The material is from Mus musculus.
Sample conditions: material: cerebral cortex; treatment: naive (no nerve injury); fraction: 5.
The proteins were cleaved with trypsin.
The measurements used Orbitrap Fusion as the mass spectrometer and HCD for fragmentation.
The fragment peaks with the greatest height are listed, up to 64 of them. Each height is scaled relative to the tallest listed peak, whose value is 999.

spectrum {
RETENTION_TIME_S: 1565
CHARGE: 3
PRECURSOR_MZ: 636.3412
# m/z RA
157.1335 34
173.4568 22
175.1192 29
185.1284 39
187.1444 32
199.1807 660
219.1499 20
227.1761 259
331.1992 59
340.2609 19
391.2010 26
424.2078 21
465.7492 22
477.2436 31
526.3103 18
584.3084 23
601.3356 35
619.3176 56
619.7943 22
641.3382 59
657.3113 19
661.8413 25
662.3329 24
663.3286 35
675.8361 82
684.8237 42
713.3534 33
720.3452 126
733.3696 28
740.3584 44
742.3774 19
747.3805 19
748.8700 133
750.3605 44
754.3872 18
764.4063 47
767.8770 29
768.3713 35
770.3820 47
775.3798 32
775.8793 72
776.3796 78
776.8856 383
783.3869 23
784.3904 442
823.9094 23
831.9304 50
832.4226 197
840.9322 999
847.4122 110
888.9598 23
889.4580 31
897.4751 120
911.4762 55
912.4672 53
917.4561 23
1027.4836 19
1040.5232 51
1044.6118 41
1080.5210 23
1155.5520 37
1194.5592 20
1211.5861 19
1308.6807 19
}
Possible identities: {"LILAANRDEFYNRPSK": "firm, 99%"}
Chemical formula: C85H135N25O25 | Calculated mass: 1906.0061 Da | Mass error: -2.3 ppm | Share of listed intensity explained: 67% | Protein: Transport and Golgi organization 2 homolog (Tango2, P54797) | Taxon: Mus musculus | Measured neutral mass: 1906.002 Da
Interpreted peaks: y3 at 331.1992 | y6 at 764.4063 | y7 at 911.4762 | y8 at 1040.5232 | y9 at 1155.5520 | y11(2+) at 713.3534 | y12(2+) at 748.8700 | y13(2+) at 784.3904 | y14(2+) at 840.9322 | y15(2+) at 897.4751 | b2 at 227.1761 | b3 at 340.2609 | y6-NH3 at 747.3805 | y12-NH3(2+) at 740.3584 | y13-H2O(2+) at 775.3798 | y13-NH3(2+) at 775.8793 | y14-H2O(2+) at 831.9304 | y14-NH3(2+) at 832.4226 | y15-NH3(2+) at 888.9598 | a2 at 199.1807 | int LA-CO at 157.1335 | int LA at 185.1284 | y13-NH3(2+)+i at 776.3796 | y15-NH3(2+)+i at 889.4580